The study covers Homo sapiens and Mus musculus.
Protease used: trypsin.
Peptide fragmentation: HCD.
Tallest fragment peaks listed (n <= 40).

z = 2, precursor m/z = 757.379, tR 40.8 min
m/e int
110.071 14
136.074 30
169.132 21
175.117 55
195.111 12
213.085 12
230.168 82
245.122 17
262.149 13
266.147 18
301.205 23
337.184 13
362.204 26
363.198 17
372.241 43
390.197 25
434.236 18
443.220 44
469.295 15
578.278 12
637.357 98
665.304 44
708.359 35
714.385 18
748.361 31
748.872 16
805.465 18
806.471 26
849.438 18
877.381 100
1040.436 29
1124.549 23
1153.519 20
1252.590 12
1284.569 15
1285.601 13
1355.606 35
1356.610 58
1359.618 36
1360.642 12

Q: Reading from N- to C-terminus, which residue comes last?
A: Arginine, symbol R.

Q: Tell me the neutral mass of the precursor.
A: The calculation (m/z − 1.00728) × 2 returns 1512.743 Da.

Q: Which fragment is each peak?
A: 175.12 y1, 262.15 y2, 637.36 y5, 849.44 y7, 1124.55 y10, 390.20 b1, 578.28 b3, 665.30 b4, 877.38 b6, 1040.44 b7, 1153.52 b8, 1252.59 b9, 245.12 y2-17, 362.20 a1, 748.36 parent-18^2, 748.87 parent-17^2, 213.09 internal-PD, 136.07 imm(Y), 230.17 tag ion

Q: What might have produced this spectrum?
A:
- (tmt)-C(cam)TSSPDYLVSR, 99%

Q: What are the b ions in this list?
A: b1, b3, b4, b6, b7, b8 and b9.